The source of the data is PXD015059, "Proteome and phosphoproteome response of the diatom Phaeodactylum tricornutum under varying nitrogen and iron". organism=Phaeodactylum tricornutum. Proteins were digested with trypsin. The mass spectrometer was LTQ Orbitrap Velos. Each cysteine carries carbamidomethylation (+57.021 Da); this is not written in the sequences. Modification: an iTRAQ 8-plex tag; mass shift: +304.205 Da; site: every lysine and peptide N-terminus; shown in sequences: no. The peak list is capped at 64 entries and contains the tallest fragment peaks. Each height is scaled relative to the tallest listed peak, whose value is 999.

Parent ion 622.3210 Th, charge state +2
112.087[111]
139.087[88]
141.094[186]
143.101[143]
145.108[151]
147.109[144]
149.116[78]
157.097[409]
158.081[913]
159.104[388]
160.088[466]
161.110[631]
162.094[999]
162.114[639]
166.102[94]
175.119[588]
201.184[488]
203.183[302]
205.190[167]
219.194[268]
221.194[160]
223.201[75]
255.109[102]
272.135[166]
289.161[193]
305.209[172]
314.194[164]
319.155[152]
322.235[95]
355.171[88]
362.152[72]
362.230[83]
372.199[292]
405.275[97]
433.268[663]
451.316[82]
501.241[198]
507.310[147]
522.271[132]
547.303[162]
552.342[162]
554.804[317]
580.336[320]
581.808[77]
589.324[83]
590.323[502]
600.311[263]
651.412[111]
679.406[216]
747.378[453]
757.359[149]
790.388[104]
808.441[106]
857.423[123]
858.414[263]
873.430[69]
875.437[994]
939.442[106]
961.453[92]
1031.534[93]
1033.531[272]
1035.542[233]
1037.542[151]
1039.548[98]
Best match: QFVEM(+15.99)NR
Probability correct: 99%
Formula: C46[13C]7H86N15[15N]O16S
Precursor error: -4.8 ppm
Matched intensity: 29%
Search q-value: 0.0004
From protein: Coatomer subunit delta (PTTT1_LOCUS35330, A0A8J9X741)
Location: 19-25
Organism: Phaeodactylum tricornutum
Peak annotations: imm R-NH3 (112.087) | y(1) (175.119) | y(2)-NH3 (272.135) | y(2) (289.161) | intact tag (305.209) | y(3)-CH4SO (372.199) | a(1) (405.275) | b(1) (433.268) | y(4)-CH4SO (501.241) | a(2) (552.342) | b(2) (580.336) | precursor-CH4SO(2+) (590.323) | y(5)-CH4SO (600.311) | a(3) (651.412) | b(3) (679.406) | y(6)-CH4SO (747.378) | b(4) (808.441)